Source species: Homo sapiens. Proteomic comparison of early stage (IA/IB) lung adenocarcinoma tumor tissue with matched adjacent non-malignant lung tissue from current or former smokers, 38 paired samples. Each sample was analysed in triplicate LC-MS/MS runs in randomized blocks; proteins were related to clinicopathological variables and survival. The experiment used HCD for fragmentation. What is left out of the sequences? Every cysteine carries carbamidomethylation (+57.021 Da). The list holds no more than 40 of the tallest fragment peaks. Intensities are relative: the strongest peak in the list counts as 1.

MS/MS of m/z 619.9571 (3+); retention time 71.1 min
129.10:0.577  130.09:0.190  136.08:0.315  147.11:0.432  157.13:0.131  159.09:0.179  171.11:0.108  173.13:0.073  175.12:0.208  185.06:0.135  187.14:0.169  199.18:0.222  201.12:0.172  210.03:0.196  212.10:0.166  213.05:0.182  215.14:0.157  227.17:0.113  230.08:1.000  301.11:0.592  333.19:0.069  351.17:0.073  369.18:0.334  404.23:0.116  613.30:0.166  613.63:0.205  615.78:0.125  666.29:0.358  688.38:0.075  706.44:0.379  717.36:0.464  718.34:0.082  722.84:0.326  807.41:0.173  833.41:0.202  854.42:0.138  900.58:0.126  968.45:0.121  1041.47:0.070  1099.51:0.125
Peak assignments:
y1 +K	147.11
y2 +W	333.19
y3 +A	404.23
y6 +PTD	717.36
y7 +H	854.42
y8 +N	968.45
y9 +M	1099.51
y10^2 +M	615.78
y11^2 +T	666.29
y12^2 +I	722.84
b2 +DN	230.08
b3 +A	301.11
y1-18	129.10
y1-17	130.09
b2-17	213.05
int(IT-28)	187.14
int(II-28)	199.18
int(IT)	215.14
int(II)	227.17
immonium W	159.09
Top candidate: DNAIITMMNHPTDAWK
Conf.: confident
Modifications: none; Formula: C80H124N22O25S2; Monoisotopic mass: 1856.8549 Da; Error: -2.9 ppm; Backbone bonds with an ion: 12 of 15; Taxon: Homo sapiens; Observed mass: 1856.849 Da; Residues the ladder does not order: D1-N2, P11-D13